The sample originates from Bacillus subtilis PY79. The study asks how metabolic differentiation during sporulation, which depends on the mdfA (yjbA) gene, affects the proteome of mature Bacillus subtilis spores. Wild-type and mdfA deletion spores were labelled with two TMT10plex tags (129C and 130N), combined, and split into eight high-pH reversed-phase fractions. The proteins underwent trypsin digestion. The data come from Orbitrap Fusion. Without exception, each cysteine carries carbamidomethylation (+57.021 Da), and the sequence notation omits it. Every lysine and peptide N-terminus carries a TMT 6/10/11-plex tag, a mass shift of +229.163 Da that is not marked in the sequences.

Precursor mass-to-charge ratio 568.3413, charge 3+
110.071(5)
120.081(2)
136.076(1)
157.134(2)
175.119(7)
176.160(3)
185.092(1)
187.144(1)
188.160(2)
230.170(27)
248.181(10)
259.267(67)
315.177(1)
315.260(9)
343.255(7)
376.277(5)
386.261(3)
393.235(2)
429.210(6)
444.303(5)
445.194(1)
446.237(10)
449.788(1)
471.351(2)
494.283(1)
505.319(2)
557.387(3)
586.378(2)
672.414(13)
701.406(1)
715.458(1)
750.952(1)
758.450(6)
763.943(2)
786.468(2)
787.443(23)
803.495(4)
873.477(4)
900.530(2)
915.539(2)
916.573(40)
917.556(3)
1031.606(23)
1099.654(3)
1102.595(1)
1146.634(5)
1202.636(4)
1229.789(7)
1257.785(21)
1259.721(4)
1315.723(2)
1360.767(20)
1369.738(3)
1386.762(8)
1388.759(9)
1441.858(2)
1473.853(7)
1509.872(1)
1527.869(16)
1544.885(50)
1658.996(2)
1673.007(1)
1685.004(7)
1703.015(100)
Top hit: ITLDDIKPSSR
Probability: 0.99
PTMs: only the fixed ones
Formula: C69[13C]8H133N17[15N]2O23
Calculated monoisotopic mass: 1702.0031 Da
Share of listed intensity explained: 59%
Backbone bonds with an ion: 9 of 10
Annotated peaks:
mz,ion
175.119,y1
446.237,y4
803.495,y5
916.573,y6
1031.606,y7
1146.634,y8
1259.721,y9
1360.767,y10
343.255,b1
444.303,b2
557.387,b3
672.414,b4
787.443,b5
900.530,b6
1257.785,b7
1441.858,b9
429.210,y4-NH3
786.468,y5-NH3
449.788,y6-H2O^2
315.260,a1
1229.789,a7
1703.015,p
445.194,int TLDD
586.378,int DIK
701.406,int DDIK
230.170,intact tag